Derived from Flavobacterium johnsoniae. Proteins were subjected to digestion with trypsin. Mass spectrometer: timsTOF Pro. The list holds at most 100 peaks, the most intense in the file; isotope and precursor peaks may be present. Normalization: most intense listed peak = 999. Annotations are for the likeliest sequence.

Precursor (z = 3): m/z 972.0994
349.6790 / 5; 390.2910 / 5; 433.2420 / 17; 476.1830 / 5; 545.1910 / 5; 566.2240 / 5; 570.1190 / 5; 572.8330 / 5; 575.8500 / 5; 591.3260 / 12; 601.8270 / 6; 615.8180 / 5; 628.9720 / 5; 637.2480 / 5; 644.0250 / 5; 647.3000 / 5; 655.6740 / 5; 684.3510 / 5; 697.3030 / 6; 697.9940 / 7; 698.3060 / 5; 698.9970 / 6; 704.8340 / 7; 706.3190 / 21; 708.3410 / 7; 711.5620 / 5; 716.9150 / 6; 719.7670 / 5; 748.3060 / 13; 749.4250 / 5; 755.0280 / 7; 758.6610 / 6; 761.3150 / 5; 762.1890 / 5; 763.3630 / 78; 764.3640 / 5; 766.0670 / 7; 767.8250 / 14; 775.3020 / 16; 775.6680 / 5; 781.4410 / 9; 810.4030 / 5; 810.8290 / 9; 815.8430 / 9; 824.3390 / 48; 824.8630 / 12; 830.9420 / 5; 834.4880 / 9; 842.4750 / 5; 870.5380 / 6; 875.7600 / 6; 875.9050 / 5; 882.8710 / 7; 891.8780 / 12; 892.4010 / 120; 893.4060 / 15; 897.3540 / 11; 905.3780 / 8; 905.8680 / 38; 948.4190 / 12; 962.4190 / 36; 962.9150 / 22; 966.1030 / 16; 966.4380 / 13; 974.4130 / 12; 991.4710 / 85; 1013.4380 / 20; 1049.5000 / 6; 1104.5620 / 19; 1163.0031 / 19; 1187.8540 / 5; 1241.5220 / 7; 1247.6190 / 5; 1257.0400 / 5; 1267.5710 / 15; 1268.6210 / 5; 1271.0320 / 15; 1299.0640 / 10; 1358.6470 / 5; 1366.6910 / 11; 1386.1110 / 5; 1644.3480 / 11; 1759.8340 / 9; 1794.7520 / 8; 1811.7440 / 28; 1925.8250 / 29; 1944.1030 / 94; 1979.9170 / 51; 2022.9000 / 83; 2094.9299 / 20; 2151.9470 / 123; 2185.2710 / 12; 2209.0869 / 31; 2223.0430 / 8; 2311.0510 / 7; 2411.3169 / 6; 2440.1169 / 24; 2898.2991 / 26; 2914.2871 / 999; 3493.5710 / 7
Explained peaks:
y5: 433.2420
y9: 763.3630
y10 +E: 892.4010
y11 +V: 991.4710
y12 +L: 1104.5620
y14 +VY: 1366.6910
y21: 2223.0430
b4: 476.1830
b14^2: 824.3390
b15^2 +Y: 905.8680
b16^2 +L: 962.4190
b17 +V: 2022.9000
b18 +E: 2151.9470
b22^2: 1241.5220
b14-17^2: 815.8430
b15-17^2: 897.3540
p-18^3: 966.1030
p: 2914.2871
y9 13C: 764.3640
y10 13C: 893.4060
b16^2 13C: 962.9150
p-18^3 13C: 966.4380
Candidate peptides:
#1 LSDC(+57.02)SEQDPARC(+57.02)EVYLVEGDSAGGTAK (90%)
Modified residues: carbamidomethylation on C4 and carbamidomethylation on C12
Calculated monoisotopic mass: 2913.2757 Da
Explained intensity: 68%
Cleavages seen: 9 of 26
From protein: DNA gyrase subunit B (gyrB, A0A1M7C1Y7)
Observed mass: 2913.276 Da
Residues whose order the peaks leave open: L1-C4, S5-E6, Q7-E13, G19-A22, G23-K27